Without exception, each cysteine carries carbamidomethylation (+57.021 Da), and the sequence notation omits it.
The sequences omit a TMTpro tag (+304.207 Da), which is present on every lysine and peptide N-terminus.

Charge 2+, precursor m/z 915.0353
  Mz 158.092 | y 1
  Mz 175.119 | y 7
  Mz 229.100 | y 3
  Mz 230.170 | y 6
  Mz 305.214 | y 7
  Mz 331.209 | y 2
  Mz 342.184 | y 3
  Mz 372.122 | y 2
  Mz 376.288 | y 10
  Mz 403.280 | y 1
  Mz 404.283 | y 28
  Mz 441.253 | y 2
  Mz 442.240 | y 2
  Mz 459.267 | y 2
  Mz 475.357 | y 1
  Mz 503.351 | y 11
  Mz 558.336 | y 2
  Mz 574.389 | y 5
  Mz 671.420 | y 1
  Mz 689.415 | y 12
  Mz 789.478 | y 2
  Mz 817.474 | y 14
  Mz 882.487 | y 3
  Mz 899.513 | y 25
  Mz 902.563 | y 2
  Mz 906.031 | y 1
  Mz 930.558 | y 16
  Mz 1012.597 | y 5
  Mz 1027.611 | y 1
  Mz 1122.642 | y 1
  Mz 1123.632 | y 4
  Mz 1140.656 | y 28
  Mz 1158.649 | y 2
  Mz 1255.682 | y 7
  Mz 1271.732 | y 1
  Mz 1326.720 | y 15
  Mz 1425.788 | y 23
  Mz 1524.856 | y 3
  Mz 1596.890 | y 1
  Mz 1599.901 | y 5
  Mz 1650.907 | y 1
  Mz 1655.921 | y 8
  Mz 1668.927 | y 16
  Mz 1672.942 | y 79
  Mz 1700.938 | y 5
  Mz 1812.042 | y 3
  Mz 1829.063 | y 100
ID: VVADQIPMLVQGVR
Confidence: confident
Mods: only the fixed ones; Elemental formula: C75[13C]7H142N20[15N]2O22S; Calculated mass: 1828.0565 Da; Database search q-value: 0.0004; Species: Python bivittatus
Ion assignments: {"1829.063": "parent", "404.283": "b1", "1140.656": "y10", "899.513": "y8", "1425.788": "y13", "930.558": "b6", "1326.720": "y12", "817.474": "b5", "689.415": "b4", "503.351": "b2", "376.288": "a1", "1255.682": "y11", "175.119": "y1", "305.214": "intact tag", "574.389": "b3", "1012.597": "y9", "1123.632": "y10-NH3", "229.100": "internal PM", "342.184": "internal IPM", "882.487": "y8-NH3", "459.267": "y4", "331.209": "y3", "558.336": "y5", "902.563": "a6", "1158.649": "b8", "441.253": "internal PMLV", "442.240": "y4-NH3", "789.478": "a5", "158.092": "y1-NH3", "671.420": "y6", "906.031": "parent-H2O²⁺", "1027.611": "b7", "1271.732": "b9", "475.357": "a2"}

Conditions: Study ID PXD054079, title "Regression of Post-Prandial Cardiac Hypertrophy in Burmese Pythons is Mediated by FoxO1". Sampled organism(s): Python bivittatus. Conditions of this sample: material: heart ventricle tissue; mixed: pooled feeding timepoints (TMT multiplex). Enzymatic digestion was performed using trypsin. Measured on Q Exactive HF-X. These are deconvoluted peaks, so an ion of higher charge, the precursor included, can appear at its 1+ m/z.